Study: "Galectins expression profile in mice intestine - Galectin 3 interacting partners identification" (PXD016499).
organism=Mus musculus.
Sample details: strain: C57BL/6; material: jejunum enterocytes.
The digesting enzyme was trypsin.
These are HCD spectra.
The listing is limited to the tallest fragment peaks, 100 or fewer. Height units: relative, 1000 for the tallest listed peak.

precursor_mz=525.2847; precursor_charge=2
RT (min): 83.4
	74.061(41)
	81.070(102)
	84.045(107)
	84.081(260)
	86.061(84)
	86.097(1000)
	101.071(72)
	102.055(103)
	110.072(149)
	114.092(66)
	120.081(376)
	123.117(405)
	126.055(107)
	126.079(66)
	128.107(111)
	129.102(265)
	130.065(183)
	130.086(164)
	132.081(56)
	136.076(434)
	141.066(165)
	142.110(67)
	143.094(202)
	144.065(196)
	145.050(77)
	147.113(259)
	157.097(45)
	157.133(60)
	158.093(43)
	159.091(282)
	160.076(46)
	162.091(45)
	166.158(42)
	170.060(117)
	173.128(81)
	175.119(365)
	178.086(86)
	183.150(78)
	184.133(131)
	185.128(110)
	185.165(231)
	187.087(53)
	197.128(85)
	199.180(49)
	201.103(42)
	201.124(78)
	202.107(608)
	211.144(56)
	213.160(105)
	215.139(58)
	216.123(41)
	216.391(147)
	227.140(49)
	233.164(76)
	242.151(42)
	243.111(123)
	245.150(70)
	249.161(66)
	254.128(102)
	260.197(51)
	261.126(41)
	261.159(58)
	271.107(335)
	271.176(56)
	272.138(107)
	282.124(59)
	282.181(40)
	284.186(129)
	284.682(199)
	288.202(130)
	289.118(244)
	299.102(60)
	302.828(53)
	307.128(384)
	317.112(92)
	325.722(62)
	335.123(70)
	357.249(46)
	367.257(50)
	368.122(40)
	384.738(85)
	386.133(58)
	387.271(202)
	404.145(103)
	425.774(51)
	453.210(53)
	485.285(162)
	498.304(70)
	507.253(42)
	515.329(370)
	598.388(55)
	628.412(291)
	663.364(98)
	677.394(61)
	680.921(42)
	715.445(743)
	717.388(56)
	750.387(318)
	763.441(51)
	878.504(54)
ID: [+42.0106]-EYSLQVLR
Match confidence: 0.80
Precursor neutral mass: 1048.555 Da
Fragment assignments: imm E-H2O (84.045); imm L/I (86.097); imm Q (101.071); imm E (102.055); imm Y (136.076); a(1) (144.065); y(1)-NH3 (158.093); y(1) (175.119); y(2)-NH3 (271.176); y(2) (288.202); a(2) (307.128); b(2)-H2O (317.112); b(2) (335.123); y(3) (387.271); b(3)-H2O (404.145); y(4)-NH3 (498.304); y(4) (515.329); y(5) (628.412); y(6) (715.445); y(7) (878.504)